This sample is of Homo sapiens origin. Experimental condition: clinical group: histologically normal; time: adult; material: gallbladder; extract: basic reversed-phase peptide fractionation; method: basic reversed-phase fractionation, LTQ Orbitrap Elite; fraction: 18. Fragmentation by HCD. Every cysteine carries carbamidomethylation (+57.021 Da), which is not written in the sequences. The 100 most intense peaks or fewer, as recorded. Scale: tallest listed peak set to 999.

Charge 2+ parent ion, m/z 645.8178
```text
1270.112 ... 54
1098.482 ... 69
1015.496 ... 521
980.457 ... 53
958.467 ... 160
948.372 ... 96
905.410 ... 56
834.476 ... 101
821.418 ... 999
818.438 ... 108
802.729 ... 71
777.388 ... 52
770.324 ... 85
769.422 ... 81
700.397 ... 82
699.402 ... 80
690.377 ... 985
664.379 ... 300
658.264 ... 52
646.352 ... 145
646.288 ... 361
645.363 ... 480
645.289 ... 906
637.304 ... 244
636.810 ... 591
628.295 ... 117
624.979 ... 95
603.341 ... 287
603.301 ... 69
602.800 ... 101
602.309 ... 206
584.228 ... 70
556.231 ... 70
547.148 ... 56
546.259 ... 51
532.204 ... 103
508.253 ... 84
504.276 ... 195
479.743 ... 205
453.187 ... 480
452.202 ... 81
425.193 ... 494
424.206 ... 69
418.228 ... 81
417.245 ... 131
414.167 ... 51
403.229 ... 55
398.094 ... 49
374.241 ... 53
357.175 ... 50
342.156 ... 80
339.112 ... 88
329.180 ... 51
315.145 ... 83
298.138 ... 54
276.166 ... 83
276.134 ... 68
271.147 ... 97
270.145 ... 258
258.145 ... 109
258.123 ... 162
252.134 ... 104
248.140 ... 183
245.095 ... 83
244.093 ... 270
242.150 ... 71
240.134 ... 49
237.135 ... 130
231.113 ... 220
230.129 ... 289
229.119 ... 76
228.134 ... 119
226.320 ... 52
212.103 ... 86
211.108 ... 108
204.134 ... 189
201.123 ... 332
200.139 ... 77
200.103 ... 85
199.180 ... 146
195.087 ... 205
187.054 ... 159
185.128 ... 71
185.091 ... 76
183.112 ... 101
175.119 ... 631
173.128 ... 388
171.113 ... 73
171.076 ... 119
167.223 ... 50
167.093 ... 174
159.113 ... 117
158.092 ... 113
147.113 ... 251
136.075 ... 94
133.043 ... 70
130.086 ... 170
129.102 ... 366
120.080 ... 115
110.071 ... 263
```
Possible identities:
- QFGHMSVTVER (very high, 99%)
Theoretical neutral mass: 1289.6187 Da; Precursor mass error: +1.9 ppm; Bond coverage: 8 of 10; Organism: Homo sapiens; Measured neutral mass: 1289.621 Da
Interpreted peaks: 110.071 is imm(H); 120.080 is imm(F); 158.092 is y_1-17; 167.093 is GH-28 internal; 173.128 is VT-28 internal; 175.119 is y_1; 183.112 is VT-18 internal; 195.087 is GH internal; 201.123 is VT internal; 211.108 is VE-18 internal; 229.119 is VE internal; 248.140 is a_2; 258.123 is b_2-18; 276.134 is b_2; 315.145 is b_3-18; 342.156 is FGH internal; 403.229 is y_3; 452.202 is b_4-18; 453.187 is b_4-17; 479.743 is y_8(2+); 504.276 is y_4; 508.253 is y_9(2+); 584.228 is b_5-17; 603.341 is y_5; 636.810 is prec-18(2+); 690.377 is y_6; 770.324 is b_7-17; 821.418 is y_7; 958.467 is y_8; 1015.496 is y_9